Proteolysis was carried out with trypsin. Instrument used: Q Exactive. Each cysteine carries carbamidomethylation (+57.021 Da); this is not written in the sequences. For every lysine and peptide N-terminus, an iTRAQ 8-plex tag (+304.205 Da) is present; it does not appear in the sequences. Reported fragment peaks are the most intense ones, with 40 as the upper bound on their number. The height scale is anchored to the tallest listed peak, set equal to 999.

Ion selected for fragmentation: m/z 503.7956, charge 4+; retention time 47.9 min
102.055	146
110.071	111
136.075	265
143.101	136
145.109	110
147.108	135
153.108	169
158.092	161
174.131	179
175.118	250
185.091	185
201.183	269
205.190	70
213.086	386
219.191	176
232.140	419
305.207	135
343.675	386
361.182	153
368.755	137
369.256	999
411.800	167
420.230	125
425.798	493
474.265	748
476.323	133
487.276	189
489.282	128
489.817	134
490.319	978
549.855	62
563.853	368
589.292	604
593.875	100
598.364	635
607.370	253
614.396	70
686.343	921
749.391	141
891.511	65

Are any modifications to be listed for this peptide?
No, nothing to report.

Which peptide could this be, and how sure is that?
1. KIEFSLPDLEGR - near certain

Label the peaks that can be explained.
y1 175.118, y2 232.140, y3 361.182, y4 474.265, y5 589.292, y6 686.343, y6++ 343.675, b1++ 369.256, b2++ 425.798, b3++ 490.319, b4++ 563.853, b5++ 607.370, y1-NH3 158.092, b5-H2O++ 598.364, int(PD-CO) 185.091, int(PD) 213.086, imm E 102.055

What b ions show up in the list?
b1, b2, b3, b4 and b5.